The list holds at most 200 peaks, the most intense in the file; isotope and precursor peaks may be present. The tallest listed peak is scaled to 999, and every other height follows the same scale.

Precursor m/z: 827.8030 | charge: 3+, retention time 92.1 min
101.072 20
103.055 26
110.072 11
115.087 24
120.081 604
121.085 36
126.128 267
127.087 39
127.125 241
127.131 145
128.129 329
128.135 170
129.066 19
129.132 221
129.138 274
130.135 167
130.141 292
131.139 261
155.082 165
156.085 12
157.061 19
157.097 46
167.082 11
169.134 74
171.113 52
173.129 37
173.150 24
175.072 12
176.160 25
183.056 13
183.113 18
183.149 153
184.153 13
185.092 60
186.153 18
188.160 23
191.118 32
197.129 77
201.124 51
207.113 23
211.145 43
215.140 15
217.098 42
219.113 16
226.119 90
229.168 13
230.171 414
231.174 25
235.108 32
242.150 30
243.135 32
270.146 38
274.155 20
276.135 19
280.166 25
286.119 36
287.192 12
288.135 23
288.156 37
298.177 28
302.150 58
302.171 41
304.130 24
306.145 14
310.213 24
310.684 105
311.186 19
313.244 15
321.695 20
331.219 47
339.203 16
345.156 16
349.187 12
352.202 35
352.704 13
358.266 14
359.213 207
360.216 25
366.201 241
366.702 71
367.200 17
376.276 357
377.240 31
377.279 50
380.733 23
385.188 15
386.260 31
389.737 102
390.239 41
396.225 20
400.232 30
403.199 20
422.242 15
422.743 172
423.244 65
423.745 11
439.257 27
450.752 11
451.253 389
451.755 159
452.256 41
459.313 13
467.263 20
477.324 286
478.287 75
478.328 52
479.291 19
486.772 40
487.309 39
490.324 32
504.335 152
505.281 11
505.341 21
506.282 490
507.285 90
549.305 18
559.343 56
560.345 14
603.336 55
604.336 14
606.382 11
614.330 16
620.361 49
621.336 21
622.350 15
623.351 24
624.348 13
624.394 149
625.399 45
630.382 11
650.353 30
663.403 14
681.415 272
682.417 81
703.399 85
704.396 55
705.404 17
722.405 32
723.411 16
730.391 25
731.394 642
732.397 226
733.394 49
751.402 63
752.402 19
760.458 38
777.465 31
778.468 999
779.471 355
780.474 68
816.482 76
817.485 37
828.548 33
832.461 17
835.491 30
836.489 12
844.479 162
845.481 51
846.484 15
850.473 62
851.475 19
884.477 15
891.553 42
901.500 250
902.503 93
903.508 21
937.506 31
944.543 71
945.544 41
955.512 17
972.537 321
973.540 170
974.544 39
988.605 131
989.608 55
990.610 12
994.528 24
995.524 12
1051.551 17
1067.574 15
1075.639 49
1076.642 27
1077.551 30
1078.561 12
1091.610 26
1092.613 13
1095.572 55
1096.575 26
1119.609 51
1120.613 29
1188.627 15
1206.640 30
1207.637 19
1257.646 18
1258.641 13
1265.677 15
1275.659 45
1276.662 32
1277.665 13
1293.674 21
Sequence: (tmt)-EFPQLGAFSSLSPIPGFTK(tmt)
Confidence: 0.99
Other possibilities: -
Mods: a TMT 6/10/11-plex tag on the N-terminus and a TMT 6/10/11-plex tag on K19; Elemental formula: C112[13C]8H183N23[15N]2O31; Monoisotopic mass: 2480.3721 Da; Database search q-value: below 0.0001; Protein match: Malonyl-CoA decarboxylase, mitochondrial (Mlycd, Q99J39); Neutral mass: 2480.387 Da; Residues the ladder does not order: none
Identified fragments: immonium Q at 101.07, immonium F at 120.08, immonium F 13C at 121.09, reporter at 126.13, internal PG-CO at 127.09, reporter at 127.13, reporter at 127.13, reporter at 128.13, reporter at 128.14, internal GA at 129.07, reporter at 129.13, reporter at 129.14, reporter at 130.14, reporter at 130.14, reporter at 131.14, internal PG at 155.08, internal PG 13C at 156.09, internal SS-H2O at 157.06, internal SP-CO at 157.10, internal SP-H2O at 167.08, internal LG at 171.11, internal SL-CO at 173.13, internal SS at 175.07, internal SL-H2O at 183.11, internal PI-CO at 183.15, internal PI-CO 13C at 184.15, internal SP at 185.09, internal AF-CO at 191.12, internal SL at 201.12, internal FS-CO at 207.11, internal PI at 211.15, internal FS-H2O at 217.10, internal AF at 219.11, internal PQ at 226.12, whole tag at 230.17, whole tag 13C at 231.17, internal FS at 235.11, internal QL at 242.15, internal SSL-H2O at 270.15, internal GAF at 276.14, internal LSP-H2O at 280.17, internal AFS-H2O at 288.14, internal SSL at 288.16, internal LSP at 298.18, internal PGF at 302.15, internal AFS at 306.15, a1 at 331.22, internal PQL at 339.20, y1-H2O at 358.27, b1 at 359.21, b1 13C at 360.22, y1 at 376.28, y1 13C at 377.28, y5-H2O++ at 380.73, y5++ at 389.74, y5++ 13C at 390.24, internal PQLG at 396.23, internal PGFT at 403.20, y2-H2O at 459.31, internal PQLGA at 467.26, y2 at 477.32, a2 at 478.29, y2 13C at 478.33, a2 13C at 479.29, b2 at 506.28, b2 13C at 507.29, b3 at 603.34, b3 13C at 604.34, y3-H2O at 606.38, internal PQLGAF at 614.33, y3 at 624.39, y3 13C at 625.40, y4-H2O at 663.40, y4 at 681.42, y4 13C at 682.42, a4 at 703.40, a4 13C at 704.40, a4 13C2 at 705.40, b4 at 731.39, b4 13C at 732.40, b4 13C2 at 733.39, y5-H2O at 760.46, y5 at 778.47, y5 13C at 779.47, y5 13C2 at 780.47, a5 at 816.48, a5 13C at 817.49, b5 at 844.48, b5 13C at 845.48, b5 13C2 at 846.48, b6-NH3 at 884.48, y6 at 891.55, b6 at 901.50, b6 13C at 902.50, b6 13C2 at 903.51, a7 at 944.54, a7 13C at 945.54, b7-NH3 at 955.51, b7 at 972.54, b7 13C at 973.54, b7 13C2 at 974.54, y7 at 988.61, y7 13C at 989.61, y7 13C2 at 990.61, y8 at 1075.64, y8 13C at 1076.64, a8 at 1091.61, a8 13C at 1092.61, b8 at 1119.61, b8 13C at 1120.61, b9-H2O at 1188.63, b9 at 1206.64, b9 13C at 1207.64, a10 at 1265.68, b10-H2O at 1275.66, b10-H2O 13C at 1276.66, b10-H2O 13C2 at 1277.67, b10 at 1293.67

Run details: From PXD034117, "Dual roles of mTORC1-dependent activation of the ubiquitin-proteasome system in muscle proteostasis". The sample was obtained from Mus musculus. Experimental condition: material: skeletal muscle. The proteins had been digested by trypsin. The data come from Q Exactive HF.